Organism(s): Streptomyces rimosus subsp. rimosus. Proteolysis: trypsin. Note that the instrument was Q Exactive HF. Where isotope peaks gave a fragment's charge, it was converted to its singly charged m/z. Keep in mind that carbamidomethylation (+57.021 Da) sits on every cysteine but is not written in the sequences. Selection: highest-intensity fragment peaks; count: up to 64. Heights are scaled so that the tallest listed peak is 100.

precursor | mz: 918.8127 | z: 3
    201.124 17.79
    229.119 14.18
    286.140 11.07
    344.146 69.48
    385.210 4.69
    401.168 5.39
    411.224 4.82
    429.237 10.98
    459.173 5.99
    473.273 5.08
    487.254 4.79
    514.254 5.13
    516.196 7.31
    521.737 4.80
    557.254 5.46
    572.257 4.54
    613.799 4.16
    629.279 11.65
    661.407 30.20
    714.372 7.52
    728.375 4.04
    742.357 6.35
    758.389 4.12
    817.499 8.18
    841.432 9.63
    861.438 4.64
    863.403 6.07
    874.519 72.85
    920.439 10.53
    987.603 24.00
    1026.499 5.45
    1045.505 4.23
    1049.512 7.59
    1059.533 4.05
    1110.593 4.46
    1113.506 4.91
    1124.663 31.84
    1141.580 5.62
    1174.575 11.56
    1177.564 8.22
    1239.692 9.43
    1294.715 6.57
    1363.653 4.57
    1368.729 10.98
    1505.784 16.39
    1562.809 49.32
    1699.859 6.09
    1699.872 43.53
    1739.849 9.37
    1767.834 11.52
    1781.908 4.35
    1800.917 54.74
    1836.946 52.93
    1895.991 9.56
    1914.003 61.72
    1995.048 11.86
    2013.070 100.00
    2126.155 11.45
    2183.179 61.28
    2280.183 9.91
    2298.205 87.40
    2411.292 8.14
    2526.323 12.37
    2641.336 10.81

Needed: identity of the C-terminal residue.
Arginine, i.e. R.

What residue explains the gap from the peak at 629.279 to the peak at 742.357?
Measured gap 113.078 versus residue mass 113.084: a match to leucine or isoleucine (L/I).

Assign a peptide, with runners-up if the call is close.
LDDIDGIVLTHGHEDHIGGVPYLLR
ID confidence: very strong

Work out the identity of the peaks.
y5 = 661.41; y7 = 817.50; y8 = 874.52; y9 = 987.60; y10 = 1124.66; y11 = 1239.69; y12 = 1368.73; y13 = 1505.78; y14 = 1562.81; y15 = 1699.87; y16 = 1800.92; y17 = 1914.00; y18 = 2013.07; y19 = 2126.16; y20 = 2183.18; y21 = 2298.21; y22 = 2411.29; y23 = 2526.32; y24 = 2641.34; b2 = 229.12; b3 = 344.15; b5 = 572.26; b6 = 629.28; b7 = 742.36; b8 = 841.43; b16 = 1767.83; y17-H2O = 1895.99; y18-H2O = 1995.05; y21-H2O = 2280.18; a2 = 201.12; a7 = 714.37; a16 = 1739.85; internal IDG = 286.14; internal DGIV = 385.21; internal DIDG = 401.17; internal DDID = 459.17

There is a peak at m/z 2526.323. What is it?
Peak at m/z 2526.323, assigned y23: the last 23 residues (DIDGIVLTHGHEDHIGGVPYLLR), charge 1+.